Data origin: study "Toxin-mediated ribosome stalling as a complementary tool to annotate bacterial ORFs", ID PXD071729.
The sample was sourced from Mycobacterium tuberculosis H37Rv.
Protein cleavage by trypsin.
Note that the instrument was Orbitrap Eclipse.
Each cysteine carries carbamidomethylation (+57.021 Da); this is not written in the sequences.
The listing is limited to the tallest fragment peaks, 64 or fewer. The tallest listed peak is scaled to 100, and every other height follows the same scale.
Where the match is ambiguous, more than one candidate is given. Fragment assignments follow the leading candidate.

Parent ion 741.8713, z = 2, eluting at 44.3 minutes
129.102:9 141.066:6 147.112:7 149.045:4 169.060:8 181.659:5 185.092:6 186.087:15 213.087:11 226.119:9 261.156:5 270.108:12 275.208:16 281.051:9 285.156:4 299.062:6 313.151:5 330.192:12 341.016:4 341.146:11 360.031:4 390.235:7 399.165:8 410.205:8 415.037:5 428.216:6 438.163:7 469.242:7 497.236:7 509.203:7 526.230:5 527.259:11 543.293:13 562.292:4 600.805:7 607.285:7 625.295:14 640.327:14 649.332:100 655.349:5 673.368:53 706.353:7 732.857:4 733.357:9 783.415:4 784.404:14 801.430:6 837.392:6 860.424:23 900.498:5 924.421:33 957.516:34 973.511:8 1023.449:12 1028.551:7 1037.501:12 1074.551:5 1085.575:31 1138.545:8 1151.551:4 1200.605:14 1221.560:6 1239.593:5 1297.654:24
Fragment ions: 129.102: y1-H2O, 147.112: y1, 169.060: b2-NH3, 185.092: internal PD-CO, 186.087: b2, 213.087: internal PD, 226.119: internal QP, 270.108: internal PDG, 275.208: y2, 285.156: internal GVQ, 341.146: internal PDGA, 390.235: y3, 399.165: internal PWD, 438.163: b5-NH3, 497.236: internal PDGAGV, 509.203: b6-NH3, 526.230: b6, 527.259: internal PWDK, 543.293: y10(2+), 600.805: y11(2+), 640.327: y12-H2O(2+), 649.332: y12(2+), 673.368: y5, 706.353: y13(2+), 733.357: prec-NH3(2+), 783.415: y6-H2O, 784.404: y6-NH3, 801.430: y6, 900.498: y7, 957.516: y8, 1028.551: y9, 1085.575: y10, 1200.605: y11, 1297.654: y12
Sequence: ANPDGAGVQPWDKK
Assignment confidence: 99%
Other possibilities: none close
PTMs: none
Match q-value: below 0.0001
Protein: Probable fatty oxidation protein FadB (fadB, O53872)
Residues: 211-224
Taxon: Mycobacterium tuberculosis
Measured neutral mass: 1481.728 Da
Order not shown by the fragments: P10-W11